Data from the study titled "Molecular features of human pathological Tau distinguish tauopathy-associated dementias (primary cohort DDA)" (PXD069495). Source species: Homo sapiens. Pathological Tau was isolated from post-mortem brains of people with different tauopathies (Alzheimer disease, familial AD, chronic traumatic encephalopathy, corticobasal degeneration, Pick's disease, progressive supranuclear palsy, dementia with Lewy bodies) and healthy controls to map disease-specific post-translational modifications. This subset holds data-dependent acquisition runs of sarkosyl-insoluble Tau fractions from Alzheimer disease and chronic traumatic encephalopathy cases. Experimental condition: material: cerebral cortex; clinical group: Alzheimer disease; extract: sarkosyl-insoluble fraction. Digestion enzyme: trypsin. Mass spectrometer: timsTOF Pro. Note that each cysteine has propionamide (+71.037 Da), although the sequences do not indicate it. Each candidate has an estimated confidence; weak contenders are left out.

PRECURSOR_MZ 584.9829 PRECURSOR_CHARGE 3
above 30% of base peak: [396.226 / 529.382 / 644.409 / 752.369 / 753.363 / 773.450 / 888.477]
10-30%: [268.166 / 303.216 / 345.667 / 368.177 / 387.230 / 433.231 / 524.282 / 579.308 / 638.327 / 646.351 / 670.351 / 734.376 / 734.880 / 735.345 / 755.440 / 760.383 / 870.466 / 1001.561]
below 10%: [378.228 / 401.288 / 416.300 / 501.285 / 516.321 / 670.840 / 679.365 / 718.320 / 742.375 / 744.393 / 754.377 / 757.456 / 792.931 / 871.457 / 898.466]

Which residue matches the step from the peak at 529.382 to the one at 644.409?
Observed 115.027, residue mass 115.027, matched to aspartate (D).

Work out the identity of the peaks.
b3+ (268.166), y2+ (303.216), y6-H2O++ (378.228), y6++ (387.230), b4+ (396.226), y3+ (416.300), y8++ (501.285), b5+ (524.282), y4+ (529.382), parent-NH3+++ (579.308), b6+ (638.327), y5+ (644.409), y11-H2O++ (670.351), y11-NH3++ (670.840), y11++ (679.365), y12-H2O++ (734.376), y12-NH3++ (734.880), b7-NH3+ (735.345), b7+ (752.369), y6-H2O+ (755.440), y6+ (773.450), y13++ (792.931), y7-H2O+ (870.466), y7-NH3+ (871.457), y7+ (888.477), y8+ (1001.561)

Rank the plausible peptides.
PAVQQNNLDEDLIRK
Chance of being right: 0.99